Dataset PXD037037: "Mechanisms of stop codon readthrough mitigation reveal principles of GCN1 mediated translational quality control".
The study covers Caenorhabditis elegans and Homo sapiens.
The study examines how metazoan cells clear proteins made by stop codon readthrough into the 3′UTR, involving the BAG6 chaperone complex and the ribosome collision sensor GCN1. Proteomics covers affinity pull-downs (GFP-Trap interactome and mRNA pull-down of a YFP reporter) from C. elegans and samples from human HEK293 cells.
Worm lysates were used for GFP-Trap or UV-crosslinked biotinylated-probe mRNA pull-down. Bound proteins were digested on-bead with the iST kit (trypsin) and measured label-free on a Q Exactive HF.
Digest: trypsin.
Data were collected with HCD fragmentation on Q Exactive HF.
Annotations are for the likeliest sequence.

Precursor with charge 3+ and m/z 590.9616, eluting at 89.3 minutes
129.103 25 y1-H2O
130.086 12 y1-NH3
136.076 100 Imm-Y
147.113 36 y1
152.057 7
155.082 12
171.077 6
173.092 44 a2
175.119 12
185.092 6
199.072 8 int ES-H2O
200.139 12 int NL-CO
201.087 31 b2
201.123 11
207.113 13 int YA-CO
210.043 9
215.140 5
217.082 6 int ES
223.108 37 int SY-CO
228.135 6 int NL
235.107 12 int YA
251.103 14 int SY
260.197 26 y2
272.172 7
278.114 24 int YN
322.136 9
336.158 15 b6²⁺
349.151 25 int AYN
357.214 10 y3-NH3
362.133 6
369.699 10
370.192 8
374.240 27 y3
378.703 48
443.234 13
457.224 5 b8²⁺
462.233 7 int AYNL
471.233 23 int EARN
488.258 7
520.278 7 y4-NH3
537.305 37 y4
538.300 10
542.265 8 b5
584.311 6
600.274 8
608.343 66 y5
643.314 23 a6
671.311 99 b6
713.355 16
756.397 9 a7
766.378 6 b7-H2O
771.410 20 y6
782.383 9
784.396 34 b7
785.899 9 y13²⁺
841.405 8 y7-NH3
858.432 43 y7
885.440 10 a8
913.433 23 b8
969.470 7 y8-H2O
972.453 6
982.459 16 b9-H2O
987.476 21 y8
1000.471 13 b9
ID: AEARNELESYAYNLK
Estimated confidence: 99%
Theoretical neutral mass: 1769.8584 Da; Mass error: +2.6 ppm; Neutral mass: 1769.863 Da